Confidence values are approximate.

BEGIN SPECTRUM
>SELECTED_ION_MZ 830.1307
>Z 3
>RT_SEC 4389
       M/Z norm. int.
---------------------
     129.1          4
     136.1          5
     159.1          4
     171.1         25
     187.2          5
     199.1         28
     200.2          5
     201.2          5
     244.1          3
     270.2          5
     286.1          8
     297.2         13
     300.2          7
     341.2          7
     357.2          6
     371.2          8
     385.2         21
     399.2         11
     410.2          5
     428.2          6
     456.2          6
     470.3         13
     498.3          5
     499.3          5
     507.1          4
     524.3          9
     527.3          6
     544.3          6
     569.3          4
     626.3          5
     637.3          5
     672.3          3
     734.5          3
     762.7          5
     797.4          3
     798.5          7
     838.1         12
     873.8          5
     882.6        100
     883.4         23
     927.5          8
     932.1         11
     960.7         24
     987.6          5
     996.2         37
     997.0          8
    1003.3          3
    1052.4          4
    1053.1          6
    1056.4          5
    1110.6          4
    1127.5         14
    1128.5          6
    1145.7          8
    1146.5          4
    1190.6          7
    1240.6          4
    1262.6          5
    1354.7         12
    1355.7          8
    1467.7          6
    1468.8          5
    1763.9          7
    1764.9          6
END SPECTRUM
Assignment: VVADIAGVPAQINIAEVRKPELDA
Confidence: 99%
Modifications: none
Calculated monoisotopic mass: 2487.3697 Da
Bond coverage: 16 of 23
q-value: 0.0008
Measured neutral mass: 2487.370 Da
Cleavage: one end was not made by the enzyme
Stretches of unproven order: P9-A10, V17-R18, P20-A24
Interpreted peaks:
- 882.6: y16²⁺
- 996.2: y19²⁺
- 199.1: b2
- 171.1: a2
- 960.7: y18²⁺
- 385.2: b4
- 1127.5: y10
- 470.3: a5
- 1354.7: y12
- 932.1: y17²⁺
- 1355.7: y12 M+1
- 1145.7: y22²⁺
- 927.5: y8
- 1763.9: y16
- 798.5: y14²⁺
- 300.2: y3-H2O
- 1128.5: y10 M+1
- 1467.7: y13
- 544.3: y5
- 357.2: a4
- 1764.9: y16 M+1
- 498.3: b5
- 626.3: b7
- 270.2: b3
- 1056.4: y9
- 1468.8: y13 M+1
- 569.3: b6
- 1240.6: y11
- 734.5: y13²⁺
- 672.3: y6

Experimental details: Proteolytic enzyme: trypsin. Fragmentation: HCD; instrument: Orbitrap Fusion. Fragment tolerance: 0.5 m/z.